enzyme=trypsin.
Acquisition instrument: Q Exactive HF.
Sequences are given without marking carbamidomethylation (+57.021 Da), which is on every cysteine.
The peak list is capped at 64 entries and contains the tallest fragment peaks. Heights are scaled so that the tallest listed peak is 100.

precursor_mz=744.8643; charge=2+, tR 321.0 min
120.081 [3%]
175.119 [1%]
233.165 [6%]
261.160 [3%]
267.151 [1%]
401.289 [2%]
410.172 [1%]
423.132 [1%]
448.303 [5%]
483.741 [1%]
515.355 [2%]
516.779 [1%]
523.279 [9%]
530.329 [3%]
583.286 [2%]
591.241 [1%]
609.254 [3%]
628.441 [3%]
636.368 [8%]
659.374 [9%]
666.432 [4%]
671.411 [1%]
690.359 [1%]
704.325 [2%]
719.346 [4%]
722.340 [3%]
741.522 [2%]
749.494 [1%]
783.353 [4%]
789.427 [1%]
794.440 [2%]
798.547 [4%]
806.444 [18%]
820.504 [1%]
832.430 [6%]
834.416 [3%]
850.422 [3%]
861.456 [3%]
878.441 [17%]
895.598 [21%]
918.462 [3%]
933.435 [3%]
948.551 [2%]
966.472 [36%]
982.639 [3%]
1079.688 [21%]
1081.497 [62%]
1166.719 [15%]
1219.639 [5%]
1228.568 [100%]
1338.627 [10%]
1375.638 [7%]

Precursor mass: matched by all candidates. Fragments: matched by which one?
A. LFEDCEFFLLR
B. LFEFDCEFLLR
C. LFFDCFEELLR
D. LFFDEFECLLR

C fits best. Ion matches (b and y): 5 for A, 5 for B, 11 for C and 9 for D.

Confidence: 0.99
Peak annotations: [(120.081, "imm F"), (175.119, "y1"), (233.165, "a2"), (261.160, "b2"), (401.289, "y3"), (410.172, "int. FFD"), (423.132, "int. FDC"), (483.741, "y7 2+"), (530.329, "y4"), (659.374, "y5"), (806.444, "y6"), (966.472, "y7"), (1081.497, "y8"), (1228.568, "y9"), (1375.638, "y10")]
Probable second peptide in the scan: TSEQYLQTISPSPGLLAALLK, 3+, precursor 744.08. Ions: y5 515.355, b5 609.254, y6 628.441, b6 722.340, y7 741.522, y8 798.547, y9 895.598, y11 1079.688, y12 1166.719